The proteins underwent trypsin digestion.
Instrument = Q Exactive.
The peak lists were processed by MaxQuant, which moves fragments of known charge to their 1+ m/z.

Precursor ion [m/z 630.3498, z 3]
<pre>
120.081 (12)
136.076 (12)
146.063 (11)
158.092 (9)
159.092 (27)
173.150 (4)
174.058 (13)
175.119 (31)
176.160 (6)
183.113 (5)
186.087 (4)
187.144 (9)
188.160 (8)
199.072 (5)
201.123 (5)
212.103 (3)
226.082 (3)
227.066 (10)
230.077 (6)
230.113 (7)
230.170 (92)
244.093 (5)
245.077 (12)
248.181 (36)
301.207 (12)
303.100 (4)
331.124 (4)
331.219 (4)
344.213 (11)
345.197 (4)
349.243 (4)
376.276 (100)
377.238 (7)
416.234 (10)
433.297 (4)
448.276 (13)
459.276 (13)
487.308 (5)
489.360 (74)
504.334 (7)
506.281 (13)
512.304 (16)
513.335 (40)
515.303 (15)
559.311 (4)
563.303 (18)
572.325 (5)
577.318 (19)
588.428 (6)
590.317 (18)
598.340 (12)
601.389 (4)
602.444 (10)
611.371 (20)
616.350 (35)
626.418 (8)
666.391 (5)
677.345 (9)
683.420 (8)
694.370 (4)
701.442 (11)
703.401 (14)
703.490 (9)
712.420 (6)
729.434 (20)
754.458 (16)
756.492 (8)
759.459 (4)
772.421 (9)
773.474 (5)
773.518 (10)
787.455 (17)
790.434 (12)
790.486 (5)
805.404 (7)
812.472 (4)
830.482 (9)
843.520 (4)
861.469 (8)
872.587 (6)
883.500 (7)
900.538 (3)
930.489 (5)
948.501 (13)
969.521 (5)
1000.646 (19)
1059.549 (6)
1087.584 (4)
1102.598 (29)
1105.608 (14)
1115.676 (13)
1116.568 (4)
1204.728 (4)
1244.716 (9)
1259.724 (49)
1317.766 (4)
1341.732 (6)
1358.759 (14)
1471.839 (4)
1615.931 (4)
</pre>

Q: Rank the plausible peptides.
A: [TMT6plex]-TQMLSASWELHK[TMT6plex]
Assignment confidence: 0.99
Other contenders: none

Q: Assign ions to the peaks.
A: 159.09 is imm. W; 230.17 is cleaved tag; 331.22 is b1; 376.28 is y1; 459.28 is b2; 506.28 is y6-17^2+; 513.34 is y2; 590.32 is b3; 626.42 is y3; 703.40 is b4; 772.42 is b5-18; 790.43 is b5; 861.47 is b6; 930.49 is b7-18; 948.50 is b7; 1116.57 is b8-18

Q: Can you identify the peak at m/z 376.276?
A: m/z 376.276 is labelled y1, which refers to the last residue (K), charge 1+.